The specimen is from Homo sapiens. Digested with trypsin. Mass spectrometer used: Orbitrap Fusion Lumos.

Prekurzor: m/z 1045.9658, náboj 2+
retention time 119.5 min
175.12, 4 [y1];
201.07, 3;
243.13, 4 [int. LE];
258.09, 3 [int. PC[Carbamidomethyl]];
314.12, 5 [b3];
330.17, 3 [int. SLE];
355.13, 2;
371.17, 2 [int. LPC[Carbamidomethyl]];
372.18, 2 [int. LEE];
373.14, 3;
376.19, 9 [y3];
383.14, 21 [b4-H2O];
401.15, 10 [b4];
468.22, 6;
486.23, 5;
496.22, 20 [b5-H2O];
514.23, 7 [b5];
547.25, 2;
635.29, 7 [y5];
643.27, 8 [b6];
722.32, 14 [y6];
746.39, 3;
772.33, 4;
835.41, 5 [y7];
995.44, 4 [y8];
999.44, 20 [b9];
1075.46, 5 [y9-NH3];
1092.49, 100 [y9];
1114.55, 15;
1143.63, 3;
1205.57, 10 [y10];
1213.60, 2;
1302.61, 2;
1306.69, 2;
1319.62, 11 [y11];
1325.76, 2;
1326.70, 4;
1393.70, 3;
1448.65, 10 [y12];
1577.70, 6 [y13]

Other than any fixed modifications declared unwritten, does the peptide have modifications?
Yes, this peptide has cyclisation to pyroglutamate on the N-terminus, carbamidomethylation on C11 and carbamidomethylation on C14.

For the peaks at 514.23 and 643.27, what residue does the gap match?
The distance between the peaks is 129.04, which fits the residue mass of glutamate (E), 129.04.

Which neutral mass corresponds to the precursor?
The neutral mass is 2089.917 Da, from (m/z − 1.00728) × 2.

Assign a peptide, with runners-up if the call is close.
[Gln->pyro-Glu]-QAMSLEENLPC[Carbamidomethyl]ISC[Carbamidomethyl]VSNR (confidence 0.99)

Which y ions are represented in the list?
y1, y3, y5, y6, y7, y8, y9, y10, y11, y12 and y13.

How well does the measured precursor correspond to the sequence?
m/z (calc) = 1045.9688; error = -2.9 ppm.

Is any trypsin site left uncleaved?
None were missed.